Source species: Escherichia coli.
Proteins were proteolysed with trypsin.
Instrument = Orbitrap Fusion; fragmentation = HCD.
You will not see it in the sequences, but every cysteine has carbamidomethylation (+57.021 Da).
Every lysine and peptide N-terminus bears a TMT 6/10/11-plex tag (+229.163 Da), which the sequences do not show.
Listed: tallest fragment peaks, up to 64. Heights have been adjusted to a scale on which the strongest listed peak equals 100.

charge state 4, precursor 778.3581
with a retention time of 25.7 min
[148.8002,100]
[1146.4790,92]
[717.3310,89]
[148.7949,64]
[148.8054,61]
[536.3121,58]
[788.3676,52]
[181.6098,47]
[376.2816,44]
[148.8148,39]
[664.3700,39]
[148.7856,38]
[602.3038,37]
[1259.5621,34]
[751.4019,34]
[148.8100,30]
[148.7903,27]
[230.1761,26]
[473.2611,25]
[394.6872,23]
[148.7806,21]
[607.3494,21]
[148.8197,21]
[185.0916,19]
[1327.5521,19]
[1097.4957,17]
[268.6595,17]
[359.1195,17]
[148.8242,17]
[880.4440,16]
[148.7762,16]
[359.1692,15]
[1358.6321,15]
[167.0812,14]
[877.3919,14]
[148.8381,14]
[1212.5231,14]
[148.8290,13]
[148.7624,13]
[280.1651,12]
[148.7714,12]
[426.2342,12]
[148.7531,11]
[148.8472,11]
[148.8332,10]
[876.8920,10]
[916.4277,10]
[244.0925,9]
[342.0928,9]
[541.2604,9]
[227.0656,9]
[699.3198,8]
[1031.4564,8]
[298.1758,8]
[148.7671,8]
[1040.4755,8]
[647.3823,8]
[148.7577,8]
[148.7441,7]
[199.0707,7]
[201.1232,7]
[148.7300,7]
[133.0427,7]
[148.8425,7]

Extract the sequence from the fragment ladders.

The precursor m/z of 778.3581 at charge 4+ translates to a neutral mass of 3109.403 Da.

y series | from C-terminus | start H2O + H+ (19.018):
y1 376.2816: +357.2638 = K(+229.16)
y2 536.3121: +160.0305 = C(+57.02)
y3 607.3494: +71.0373 = A
y4 664.3700: +57.0206 = G
y5 751.4019: +87.0319 = S
y6 880.4440: +129.0421 = E
y7 1040.4755: +160.0315 = C(+57.02)
y8 1097.4957: +57.0202 = G
y9 1212.5231: +115.0274 = D
y10 1327.5521: +115.0290 = D
Last y ion to MH+: 1782.86 = an unresolved gap

From the N-terminus, the b series, with one proton (1.007) as its origin:
b? 473.2611: +472.2538 = a gap consistent with D + Q, or E + N, or G + W, after taking off the terminal +229.16
b? 602.3038: +129.0427 = E
b? 717.3310: +115.0272 = D
b? 788.3676: +71.0366 = A
b? 916.4277: +128.0601 = Q
b? 1031.4564: +115.0287 = D
b? 1146.4790: +115.0226 = D
b? 1259.5621: +113.0831 = L/I
b? 1358.6321: +99.0700 = V

The complement of y 1327.5521 lies 425.23 from b 1358.6321: an unresolved gap

Putting the steps together: [472.2538 Da]EDAQDDLV[425.23 Da]DDGCESGACK. This is not a full sequence. L is written for L/I.

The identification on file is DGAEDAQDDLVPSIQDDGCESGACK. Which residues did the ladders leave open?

- (+229.16)-DGA: calculated 472.248, observed 472.2538
- PSIQ: calculated 425.227, observed 425.23
Calculated mass 3109.386 Da; observed 3109.403 Da.

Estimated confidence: 99%
Marked peaks:
1146.4790 → b9
717.3310 → b5
536.3121 → y2
788.3676 → b6
376.2816 → y1
664.3700 → y4
602.3038 → b4
1259.5621 → b10
751.4019 → y5
473.2611 → b3
607.3494 → y3
185.0916 → int PS
1327.5521 → y10
1097.4957 → y8
268.6595 → y2^2+
359.1195 → int QDD
880.4440 → y6
1358.6321 → b11
167.0812 → int PS-H2O
877.3919 → y14^2+ isotope
1212.5231 → y9
280.1651 → int PSI-H2O
426.2342 → int PSIQ
876.8920 → y14^2+
916.4277 → b7
244.0925 → int QD
699.3198 → b5-H2O
1031.4564 → b8
298.1758 → int PSI
1040.4755 → y7
201.1232 → int SI
133.0427 → C(cam) immonium